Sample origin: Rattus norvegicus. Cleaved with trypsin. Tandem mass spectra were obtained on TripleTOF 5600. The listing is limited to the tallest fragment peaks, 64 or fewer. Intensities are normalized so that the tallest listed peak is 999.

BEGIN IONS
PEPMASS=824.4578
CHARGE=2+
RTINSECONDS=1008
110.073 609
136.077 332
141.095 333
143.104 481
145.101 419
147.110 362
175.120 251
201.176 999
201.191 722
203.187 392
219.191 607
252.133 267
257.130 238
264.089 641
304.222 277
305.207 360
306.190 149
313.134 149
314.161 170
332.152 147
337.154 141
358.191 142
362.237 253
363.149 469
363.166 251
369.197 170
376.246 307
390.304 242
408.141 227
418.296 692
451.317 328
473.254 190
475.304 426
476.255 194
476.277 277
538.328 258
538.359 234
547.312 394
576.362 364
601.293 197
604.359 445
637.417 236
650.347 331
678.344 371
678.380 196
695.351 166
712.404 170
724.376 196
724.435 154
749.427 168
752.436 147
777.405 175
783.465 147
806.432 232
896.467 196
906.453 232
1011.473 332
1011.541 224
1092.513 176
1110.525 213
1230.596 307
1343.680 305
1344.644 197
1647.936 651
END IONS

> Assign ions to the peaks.
mz,ion
136.077,imm Y
390.304,a1
418.296,b1
451.317,y1
576.362,a3
604.359,b3
637.417,y3
752.436,y4
896.467,b5

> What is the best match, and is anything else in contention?
* (itraq8)-LGEYEDVSK(itraq8) (confidence 99%)

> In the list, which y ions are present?
y1, y3 and y4.

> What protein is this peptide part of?
Tubulin-folding cofactor B (Tbcb, Q1RP74), residues 95 to 103 (not unique: other genes encoding it, 1).